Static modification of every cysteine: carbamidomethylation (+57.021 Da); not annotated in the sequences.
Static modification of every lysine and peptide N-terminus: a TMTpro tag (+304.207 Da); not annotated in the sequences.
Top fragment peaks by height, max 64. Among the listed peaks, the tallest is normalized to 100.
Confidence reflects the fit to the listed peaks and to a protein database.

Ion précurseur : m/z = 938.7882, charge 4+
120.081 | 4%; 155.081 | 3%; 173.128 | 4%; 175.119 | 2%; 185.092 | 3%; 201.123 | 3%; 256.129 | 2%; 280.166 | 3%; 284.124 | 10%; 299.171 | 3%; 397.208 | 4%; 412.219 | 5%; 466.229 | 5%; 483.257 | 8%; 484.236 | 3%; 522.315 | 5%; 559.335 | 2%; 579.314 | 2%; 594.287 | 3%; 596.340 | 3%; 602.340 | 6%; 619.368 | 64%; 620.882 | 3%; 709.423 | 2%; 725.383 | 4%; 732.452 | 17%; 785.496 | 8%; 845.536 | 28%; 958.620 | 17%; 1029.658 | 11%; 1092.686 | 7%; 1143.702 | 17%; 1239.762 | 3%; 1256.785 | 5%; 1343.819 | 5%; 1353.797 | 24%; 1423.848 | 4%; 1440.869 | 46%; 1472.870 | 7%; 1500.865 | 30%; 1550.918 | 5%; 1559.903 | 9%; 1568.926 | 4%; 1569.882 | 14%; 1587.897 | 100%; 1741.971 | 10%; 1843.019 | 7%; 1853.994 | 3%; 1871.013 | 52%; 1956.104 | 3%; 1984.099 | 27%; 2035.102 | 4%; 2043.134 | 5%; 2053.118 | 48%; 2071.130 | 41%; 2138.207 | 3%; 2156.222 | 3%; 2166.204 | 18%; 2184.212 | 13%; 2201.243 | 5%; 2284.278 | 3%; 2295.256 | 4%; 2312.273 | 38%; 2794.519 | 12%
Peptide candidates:
- NRPLPPLFNFSPGELSIQPSLNAILIPPHLR - 0.98
Modifications: only the fixed ones
Formula: C169[13C]7H280N44[15N]2O44
Calculated mass: 3751.1262 Da
Matched intensity: 95%
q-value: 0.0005
From protein: Glycogen synthase kinase-3 alpha (Gsk3a, P18265)
Location: 416-446
Measured neutral mass: 3751.124 Da
Termini: one end was not made by the enzyme
Residues the ladder does not order: N1-L4, P5-L7, P12-G13, P28-L30
Annotated peaks:
120.081 | 4% (immonium F); 155.081 | 3% (internal PG); 173.128 | 4% (internal LS-28); 175.119 | 2% (y_1); 185.092 | 3% (internal SP); 201.123 | 3% (internal LS); 256.129 | 2% (n/a); 280.166 | 3% (n/a); 284.124 | 10% (internal PGE); 299.171 | 3% (internal LNA); 397.208 | 4% (internal PGEL); 412.219 | 5% (internal PSLN); 466.229 | 5% (n/a); 483.257 | 8% (internal PSLNA); 484.236 | 3% (n/a); 522.315 | 5% (y_4); 559.335 | 2% (n/a); 579.314 | 2% (n/a); 594.287 | 3% (n/a); 596.340 | 3% (internal PSLNAI); 602.340 | 6% (y_5-17); 619.368 | 64% (y_5); 620.882 | 3% (n/a); 709.423 | 2% (n/a); 725.383 | 4% (n/a); 732.452 | 17% (y_6); 785.496 | 8% (b_4); 845.536 | 28% (y_7); 958.620 | 17% (y_8); 1029.658 | 11% (y_9); 1092.686 | 7% (b_7); 1143.702 | 17% (y_10); 1239.762 | 3% (b_8); 1256.785 | 5% (y_11); 1343.819 | 5% (y_12); 1353.797 | 24% (b_9); 1423.848 | 4% (y_13-17); 1440.869 | 46% (y_13); 1472.870 | 7% (a_10); 1500.865 | 30% (b_10); 1550.918 | 5% (y_14-18); 1559.903 | 9% (a_11); 1568.926 | 4% (y_14); 1569.882 | 14% (b_11-18); 1587.897 | 100% (b_11); 1741.971 | 10% (b_13); 1843.019 | 7% (a_14); 1853.994 | 3% (b_14-17); 1871.013 | 52% (b_14); 1956.104 | 3% (a_15); 1984.099 | 27% (b_15); 2035.102 | 4% (n/a); 2043.134 | 5% (a_16); 2053.118 | 48% (b_16-18); 2071.130 | 41% (b_16); 2138.207 | 3% (n/a); 2156.222 | 3% (a_17); 2166.204 | 18% (b_17-18); 2184.212 | 13% (b_17); 2201.243 | 5% (n/a); 2284.278 | 3% (a_18); 2295.256 | 4% (b_18-17); 2312.273 | 38% (b_18); 2794.519 | 12% (b_23)

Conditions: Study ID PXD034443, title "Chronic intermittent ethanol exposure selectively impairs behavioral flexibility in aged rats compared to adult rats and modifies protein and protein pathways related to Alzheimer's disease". Organism(s): Rattus norvegicus. Conditions of this sample: material: hippocampus; time: aged (70 weeks old at start); tmt mix: ethanol gavage and water gavage rats; fraction: 1. Enzyme: trypsin. The mass spectrometer used for acquisition was Q Exactive HF.